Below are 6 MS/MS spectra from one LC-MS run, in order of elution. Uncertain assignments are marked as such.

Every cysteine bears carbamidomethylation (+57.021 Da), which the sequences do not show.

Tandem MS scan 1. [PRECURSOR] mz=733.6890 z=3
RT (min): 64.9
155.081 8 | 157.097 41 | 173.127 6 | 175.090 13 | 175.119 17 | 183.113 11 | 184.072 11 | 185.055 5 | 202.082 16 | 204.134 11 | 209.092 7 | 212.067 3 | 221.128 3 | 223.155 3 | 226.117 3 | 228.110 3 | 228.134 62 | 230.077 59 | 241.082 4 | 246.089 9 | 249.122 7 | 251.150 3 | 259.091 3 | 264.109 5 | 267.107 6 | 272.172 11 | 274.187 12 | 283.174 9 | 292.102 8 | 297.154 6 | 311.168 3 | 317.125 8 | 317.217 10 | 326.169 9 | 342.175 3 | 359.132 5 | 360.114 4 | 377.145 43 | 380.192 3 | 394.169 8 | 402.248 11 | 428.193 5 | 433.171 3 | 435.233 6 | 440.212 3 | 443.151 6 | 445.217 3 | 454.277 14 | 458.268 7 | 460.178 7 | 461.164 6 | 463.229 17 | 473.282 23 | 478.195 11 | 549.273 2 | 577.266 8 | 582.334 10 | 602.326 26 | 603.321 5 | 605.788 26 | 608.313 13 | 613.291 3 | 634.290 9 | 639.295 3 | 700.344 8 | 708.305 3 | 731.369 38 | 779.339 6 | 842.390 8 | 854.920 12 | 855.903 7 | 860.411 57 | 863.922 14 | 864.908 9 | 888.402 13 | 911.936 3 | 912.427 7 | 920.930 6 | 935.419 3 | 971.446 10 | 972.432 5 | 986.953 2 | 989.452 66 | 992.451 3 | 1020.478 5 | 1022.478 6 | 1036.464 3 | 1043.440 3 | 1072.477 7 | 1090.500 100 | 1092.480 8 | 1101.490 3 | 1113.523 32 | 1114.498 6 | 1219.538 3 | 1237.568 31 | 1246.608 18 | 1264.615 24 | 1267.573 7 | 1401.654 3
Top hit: KTFNIKN[Deamidated]DFTEEEEAQVR
Conf.: possible
Alternative assignments: KTFN[Deamidated]IKNDFTEEEEAQVR (possible)
The site of the modification is ambiguous.
Annotated peaks (first sequence): 175.119 [y1]; 274.187 [y2]; 402.248 [y3]; 473.282 [y4]; 602.326 [y5]; 731.369 [y6]; 860.411 [y7]; 971.446 [y8-H2O]; 972.432 [y8-NH3]; 989.452 [y8]; 1090.500 [y9]; 1237.568 [y10]

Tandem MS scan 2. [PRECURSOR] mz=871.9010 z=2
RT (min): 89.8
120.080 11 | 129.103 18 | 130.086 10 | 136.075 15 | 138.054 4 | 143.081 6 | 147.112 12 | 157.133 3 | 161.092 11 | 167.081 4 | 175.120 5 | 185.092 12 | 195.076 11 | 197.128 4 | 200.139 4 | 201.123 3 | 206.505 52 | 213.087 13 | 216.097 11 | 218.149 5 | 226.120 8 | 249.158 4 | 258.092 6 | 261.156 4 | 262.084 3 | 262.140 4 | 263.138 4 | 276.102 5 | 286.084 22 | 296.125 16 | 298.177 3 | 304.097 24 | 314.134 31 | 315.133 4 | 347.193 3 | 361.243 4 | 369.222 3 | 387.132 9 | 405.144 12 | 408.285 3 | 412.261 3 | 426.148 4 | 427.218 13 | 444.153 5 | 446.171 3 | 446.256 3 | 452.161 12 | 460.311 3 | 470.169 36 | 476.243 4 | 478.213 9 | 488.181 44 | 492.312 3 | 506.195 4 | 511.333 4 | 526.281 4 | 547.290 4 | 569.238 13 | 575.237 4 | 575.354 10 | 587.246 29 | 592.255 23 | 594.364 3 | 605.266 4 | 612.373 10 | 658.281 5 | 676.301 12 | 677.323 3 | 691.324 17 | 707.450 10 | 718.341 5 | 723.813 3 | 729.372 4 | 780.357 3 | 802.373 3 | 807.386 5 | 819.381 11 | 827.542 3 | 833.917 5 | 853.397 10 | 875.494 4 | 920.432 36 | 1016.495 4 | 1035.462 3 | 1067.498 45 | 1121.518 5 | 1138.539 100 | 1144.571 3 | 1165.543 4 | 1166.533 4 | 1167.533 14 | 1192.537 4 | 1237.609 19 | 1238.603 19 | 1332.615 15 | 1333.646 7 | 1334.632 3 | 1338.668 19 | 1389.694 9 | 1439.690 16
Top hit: [Acetyl]-TCTTVAFTQVNSEDK
Conf.: confident
Annotated peaks: 120.080 [imm. F]; 129.103 [y1-H2O]; 130.086 [y1-NH3]; 147.112 [y1]; 201.123 [TV internal]; 262.084 [CT internal]; 262.140 [y2]; 276.102 [a2]; 286.084 [b2-H2O]; 304.097 [b2]; 387.132 [b3-H2O]; 405.144 [b3]; 478.213 [y4]; 488.181 [b4-H2O]; 506.195 [b4]; 575.237 [y5-NH3]; 587.246 [b5-H2O]; 592.255 [y5]; 605.266 [b5]; 658.281 [b6-H2O]; 676.301 [b6]; 691.324 [y6]; 819.381 [y7]; 920.432 [y8]; 1035.462 [b9-NH3]; 1067.498 [y9]; 1121.518 [y10-NH3]; 1138.539 [y10]; 1237.609 [y11]; 1238.603 [y11 M+1]; 1338.668 [y12]; 1439.690 [y13]

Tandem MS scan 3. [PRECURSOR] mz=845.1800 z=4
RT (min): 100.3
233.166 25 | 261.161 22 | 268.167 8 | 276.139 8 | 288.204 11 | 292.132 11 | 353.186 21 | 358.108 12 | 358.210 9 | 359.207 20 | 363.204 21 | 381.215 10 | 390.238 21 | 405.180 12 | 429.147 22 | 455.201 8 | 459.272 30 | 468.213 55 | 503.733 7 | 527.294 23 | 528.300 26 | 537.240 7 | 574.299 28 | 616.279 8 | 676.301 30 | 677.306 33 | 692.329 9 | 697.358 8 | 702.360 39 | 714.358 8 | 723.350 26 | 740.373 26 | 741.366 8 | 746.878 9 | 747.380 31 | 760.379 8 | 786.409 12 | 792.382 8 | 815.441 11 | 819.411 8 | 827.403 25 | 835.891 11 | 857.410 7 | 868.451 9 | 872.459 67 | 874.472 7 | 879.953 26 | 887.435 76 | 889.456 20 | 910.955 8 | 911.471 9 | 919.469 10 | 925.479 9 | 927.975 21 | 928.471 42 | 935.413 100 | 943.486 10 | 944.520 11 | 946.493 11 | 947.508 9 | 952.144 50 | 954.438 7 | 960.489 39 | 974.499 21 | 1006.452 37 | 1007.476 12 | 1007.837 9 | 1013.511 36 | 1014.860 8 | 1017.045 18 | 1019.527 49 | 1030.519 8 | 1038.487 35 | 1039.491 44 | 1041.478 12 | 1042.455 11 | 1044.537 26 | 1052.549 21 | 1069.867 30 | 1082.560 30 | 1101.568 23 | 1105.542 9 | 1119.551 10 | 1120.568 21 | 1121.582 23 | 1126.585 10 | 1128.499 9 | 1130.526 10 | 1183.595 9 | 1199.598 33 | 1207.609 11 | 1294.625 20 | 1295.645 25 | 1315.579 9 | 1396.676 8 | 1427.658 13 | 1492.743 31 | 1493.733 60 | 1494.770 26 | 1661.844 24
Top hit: AVPAPSPGPTHNSPELGRPPAAGVLAPDMSDKDK as its M+1 isotope
Conf.: likely
Alternative assignments: AVPAPSPGPTHN[Deamidated]SPELGRPPAAGVLAPDMSDKDK (unlikely)
Deamidation and a 13C precursor both add about 1 Da.
Annotated peaks (first sequence): 268.167 [b3]; 353.186 [PAPS internal]; 390.238 [y3]; 468.213 [y8++]; 503.733 [y9++]; 723.350 [y6]; 868.451 [y25+++]; 935.413 [y8]; 952.144 [y28+++]; 960.489 [y19-H2O++]; 1006.452 [y9]; 1013.511 [y30+++]; 1082.560 [y21++]; 1119.551 [y10]; 1120.568 [b24-H2O++]; 1126.585 [b12]

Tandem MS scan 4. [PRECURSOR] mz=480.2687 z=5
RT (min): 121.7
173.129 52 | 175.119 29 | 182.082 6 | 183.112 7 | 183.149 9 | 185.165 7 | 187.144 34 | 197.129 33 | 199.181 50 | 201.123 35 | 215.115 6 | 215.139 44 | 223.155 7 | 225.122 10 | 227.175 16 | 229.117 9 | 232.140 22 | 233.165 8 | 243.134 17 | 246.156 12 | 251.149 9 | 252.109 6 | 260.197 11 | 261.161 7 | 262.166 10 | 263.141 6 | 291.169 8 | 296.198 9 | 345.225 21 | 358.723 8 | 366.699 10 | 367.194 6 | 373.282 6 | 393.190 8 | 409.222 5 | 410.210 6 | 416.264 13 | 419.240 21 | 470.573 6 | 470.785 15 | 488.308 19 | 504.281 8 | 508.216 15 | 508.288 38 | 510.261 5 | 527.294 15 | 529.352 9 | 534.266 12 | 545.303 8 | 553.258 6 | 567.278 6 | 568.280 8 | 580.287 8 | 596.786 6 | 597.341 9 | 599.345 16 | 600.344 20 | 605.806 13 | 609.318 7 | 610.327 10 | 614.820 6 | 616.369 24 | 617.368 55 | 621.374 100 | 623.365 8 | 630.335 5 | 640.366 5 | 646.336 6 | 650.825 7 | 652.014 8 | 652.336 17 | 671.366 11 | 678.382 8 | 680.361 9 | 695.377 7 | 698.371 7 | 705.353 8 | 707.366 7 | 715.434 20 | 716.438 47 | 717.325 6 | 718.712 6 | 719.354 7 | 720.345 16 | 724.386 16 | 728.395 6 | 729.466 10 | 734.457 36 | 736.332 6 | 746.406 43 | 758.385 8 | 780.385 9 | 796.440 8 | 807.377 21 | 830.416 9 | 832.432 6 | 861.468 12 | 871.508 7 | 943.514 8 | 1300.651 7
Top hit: ILSLQNHHIIENNHILYLGR
Conf.: confident
Annotated peaks: 175.119 [y1]; 199.181 [a2]; 215.115 [y2-NH3]; 227.175 [b2]; 232.140 [y2]; 296.198 [b3-H2O]; 345.225 [y3]; 508.288 [y4]; 527.294 [HILY internal]; 614.820 [y10++]; 621.374 [y5]; 671.366 [y11++]; 695.377 [y17+++]; 698.371 [b12-NH3++]; 724.386 [y18+++]; 734.457 [y6]; 796.440 [y13++]; 832.432 [b14++]; 871.508 [y7]; 943.514 [b8]

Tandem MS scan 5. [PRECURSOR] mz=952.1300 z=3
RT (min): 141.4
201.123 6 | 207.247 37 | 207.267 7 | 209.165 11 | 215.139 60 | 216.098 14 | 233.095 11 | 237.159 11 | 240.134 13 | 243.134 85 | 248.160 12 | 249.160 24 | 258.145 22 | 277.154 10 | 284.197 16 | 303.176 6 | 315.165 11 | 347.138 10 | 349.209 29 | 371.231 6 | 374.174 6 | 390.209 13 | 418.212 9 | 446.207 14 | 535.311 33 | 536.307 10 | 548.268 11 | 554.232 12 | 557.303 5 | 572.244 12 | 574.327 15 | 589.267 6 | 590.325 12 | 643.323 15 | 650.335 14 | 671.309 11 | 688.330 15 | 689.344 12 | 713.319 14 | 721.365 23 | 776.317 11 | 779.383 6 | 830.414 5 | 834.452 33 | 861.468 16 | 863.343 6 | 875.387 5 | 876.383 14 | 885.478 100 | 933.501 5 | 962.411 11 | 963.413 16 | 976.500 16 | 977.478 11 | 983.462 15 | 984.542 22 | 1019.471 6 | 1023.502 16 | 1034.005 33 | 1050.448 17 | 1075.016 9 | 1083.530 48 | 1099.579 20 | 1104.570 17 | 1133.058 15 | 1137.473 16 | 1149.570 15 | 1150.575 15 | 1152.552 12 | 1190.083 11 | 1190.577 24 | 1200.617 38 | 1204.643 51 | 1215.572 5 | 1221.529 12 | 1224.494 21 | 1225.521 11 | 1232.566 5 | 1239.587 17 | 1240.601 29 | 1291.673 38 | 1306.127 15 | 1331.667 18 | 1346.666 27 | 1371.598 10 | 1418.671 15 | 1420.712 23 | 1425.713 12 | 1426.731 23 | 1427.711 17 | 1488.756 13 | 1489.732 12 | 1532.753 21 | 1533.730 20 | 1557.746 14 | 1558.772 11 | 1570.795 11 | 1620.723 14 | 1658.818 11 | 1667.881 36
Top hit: LEMTNVVTSGYTHESPSSVLADSVTTK as its M+1 isotope
Conf.: probable
Annotated peaks: 215.139 [a2]; 243.134 [b2]; 248.160 [y2]; 284.197 [VLA internal]; 315.165 [TNV internal]; 347.138 [MTN internal]; 349.209 [y3]; 374.174 [b3]; 446.207 [MTNV internal]; 535.311 [y5]; 572.244 [b5-NH3]; 589.267 [b5]; 650.335 [y6]; 671.309 [b6-NH3]; 688.330 [b6]; 721.365 [y7]; 779.383 [y15++]; 834.452 [y8]; 983.462 [y19++]; 1034.005 [y20++]; 1075.016 [y21-NH3++]; 1083.530 [y21++]; 1133.058 [y22++]; 1190.083 [y23++]; 1190.577 [y23++ M+1]; 1204.643 [y12]; 1240.601 [y24++]; 1291.673 [y13]; 1306.127 [y25++]; 1420.712 [y14]; 1557.746 [y15]; 1658.818 [y16]

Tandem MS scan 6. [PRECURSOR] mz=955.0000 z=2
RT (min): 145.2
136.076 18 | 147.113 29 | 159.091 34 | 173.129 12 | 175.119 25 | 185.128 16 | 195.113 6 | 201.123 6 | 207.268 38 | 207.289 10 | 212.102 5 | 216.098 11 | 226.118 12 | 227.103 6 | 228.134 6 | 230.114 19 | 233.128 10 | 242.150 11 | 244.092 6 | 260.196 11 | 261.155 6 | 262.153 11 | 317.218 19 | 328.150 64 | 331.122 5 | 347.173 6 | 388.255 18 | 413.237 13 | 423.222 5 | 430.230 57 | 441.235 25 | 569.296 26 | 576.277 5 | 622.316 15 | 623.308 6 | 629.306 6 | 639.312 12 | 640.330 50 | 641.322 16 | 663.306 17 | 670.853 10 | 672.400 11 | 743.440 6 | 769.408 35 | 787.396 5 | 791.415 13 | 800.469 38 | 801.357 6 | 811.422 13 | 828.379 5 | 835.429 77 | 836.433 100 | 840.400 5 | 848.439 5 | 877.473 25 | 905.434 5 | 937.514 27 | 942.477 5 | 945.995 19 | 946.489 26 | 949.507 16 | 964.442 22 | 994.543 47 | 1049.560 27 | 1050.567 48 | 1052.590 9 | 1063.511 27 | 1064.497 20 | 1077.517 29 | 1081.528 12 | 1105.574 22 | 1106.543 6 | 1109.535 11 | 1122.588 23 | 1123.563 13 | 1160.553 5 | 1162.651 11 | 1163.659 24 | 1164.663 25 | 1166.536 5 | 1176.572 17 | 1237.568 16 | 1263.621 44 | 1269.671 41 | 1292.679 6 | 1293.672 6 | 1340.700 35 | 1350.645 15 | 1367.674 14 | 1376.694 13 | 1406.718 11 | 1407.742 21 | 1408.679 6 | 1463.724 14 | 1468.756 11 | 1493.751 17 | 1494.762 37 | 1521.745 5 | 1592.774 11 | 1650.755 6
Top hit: [Acetyl]-IGDLQAFQGHGAGNLAGLK
Conf.: confident
Annotated peaks: 147.113 [y1]; 185.128 [a2]; 195.113 [b2-H2O]; 242.150 [LAG internal]; 260.196 [y2]; 317.218 [y3]; 328.150 [b3]; 347.173 [QAF internal]; 388.255 [y4]; 413.237 [a4]; 423.222 [b4-H2O]; 441.235 [b4]; 569.296 [b5]; 622.316 [b6-H2O]; 623.308 [b6-NH3]; 640.330 [b6]; 670.853 [y14++]; 672.400 [y7]; 743.440 [y8]; 787.396 [b7]; 791.415 [y16++]; 800.469 [y9]; 937.514 [y10]; 945.995 [precursor-H2O++]; 946.489 [precursor-NH3++]; 994.543 [y11]; 1105.574 [y12-NH3]; 1109.535 [b10]; 1122.588 [y12]; 1166.536 [b11]; 1269.671 [y13]; 1340.700 [y14]; 1408.679 [b14]; 1468.756 [y15]; 1493.751 [a15]; 1521.745 [b15]; 1592.774 [b16]

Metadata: Sample organism: Homo sapiens. The study asks which proteins and pathways depend on ARID1A status in ovarian clear cell carcinoma cell lines. ARID1A wild-type OVCA429 cells with or without CRISPR knockout of ARID1A, and ARID1A-mutant OVISE cells with or without doxycycline-induced wild-type ARID1A expression, were compared by label-free proteomics in biological triplicates. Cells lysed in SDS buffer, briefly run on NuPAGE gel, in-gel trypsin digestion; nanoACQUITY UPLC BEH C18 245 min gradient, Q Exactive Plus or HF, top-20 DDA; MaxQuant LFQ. Recorded for this sample: strain: OVISE; material: cultured cells; genotype: ARID1A mutant with tet-inducible wild-type ARID1A; treatment: doxycycline (ARID1A induction); dose: 1 µg/ml; time: 96 h; medium: RPMI 1640 with 10% fetal calf serum. Proteolysis: trypsin. Precursor fragmentation: HCD.